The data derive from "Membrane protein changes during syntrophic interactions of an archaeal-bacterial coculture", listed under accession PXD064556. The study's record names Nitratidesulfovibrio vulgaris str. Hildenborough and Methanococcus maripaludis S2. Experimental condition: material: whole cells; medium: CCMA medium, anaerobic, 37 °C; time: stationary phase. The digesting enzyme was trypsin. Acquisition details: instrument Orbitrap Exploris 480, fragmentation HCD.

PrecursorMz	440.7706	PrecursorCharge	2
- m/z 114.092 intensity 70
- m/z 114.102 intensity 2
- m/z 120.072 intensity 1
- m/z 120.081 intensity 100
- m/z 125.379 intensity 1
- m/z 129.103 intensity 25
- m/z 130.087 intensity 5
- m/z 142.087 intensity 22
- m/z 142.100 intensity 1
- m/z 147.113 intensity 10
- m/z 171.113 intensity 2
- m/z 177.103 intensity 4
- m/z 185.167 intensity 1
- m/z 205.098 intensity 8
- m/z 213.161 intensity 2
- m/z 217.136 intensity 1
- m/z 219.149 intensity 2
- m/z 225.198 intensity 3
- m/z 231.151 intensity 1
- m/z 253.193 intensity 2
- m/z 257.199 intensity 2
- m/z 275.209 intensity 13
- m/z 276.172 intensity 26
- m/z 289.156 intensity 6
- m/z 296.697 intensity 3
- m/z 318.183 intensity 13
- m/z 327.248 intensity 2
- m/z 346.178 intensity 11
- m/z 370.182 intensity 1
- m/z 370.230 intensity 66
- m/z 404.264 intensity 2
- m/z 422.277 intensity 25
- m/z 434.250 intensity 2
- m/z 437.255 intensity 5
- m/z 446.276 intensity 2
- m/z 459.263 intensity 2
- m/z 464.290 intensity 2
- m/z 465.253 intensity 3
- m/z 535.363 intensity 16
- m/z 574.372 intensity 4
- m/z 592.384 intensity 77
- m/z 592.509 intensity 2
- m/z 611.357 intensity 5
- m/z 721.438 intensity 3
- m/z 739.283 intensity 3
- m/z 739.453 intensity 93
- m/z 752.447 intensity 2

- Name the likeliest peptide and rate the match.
  (ac)-VFGIFKK
ID confidence: confident, 99%

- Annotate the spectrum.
  114.092 -> a1, 120.081 -> imm F, 129.103 -> y1-H2O, 130.087 -> y1-NH3, 142.087 -> b1, 147.113 -> y1, 171.113 -> int GI, 177.103 -> int FG-CO, 205.098 -> int FG, 257.199 -> y2-H2O, 275.209 -> y2, 276.172 -> int FK, 289.156 -> b2, 296.697 -> y5 2+, 318.183 -> a3, 346.178 -> b3, 370.230 -> y6 2+, 404.264 -> y3-H2O, 422.277 -> y3, 446.276 -> int GIFK, 459.263 -> b4, 465.253 -> int FGIF, 535.363 -> y4, 592.384 -> y5, 739.453 -> y6

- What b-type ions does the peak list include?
  b1, b2, b3 and b4.

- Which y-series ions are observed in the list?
  y1, y2, y3, y4, y5 and y6.

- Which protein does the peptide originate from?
  Tungsten containing formylmethanofruran dehydrogenase subunit C-related protein (MMP0070, Q6M147, Methanococcus maripaludis), residues 2 to 8.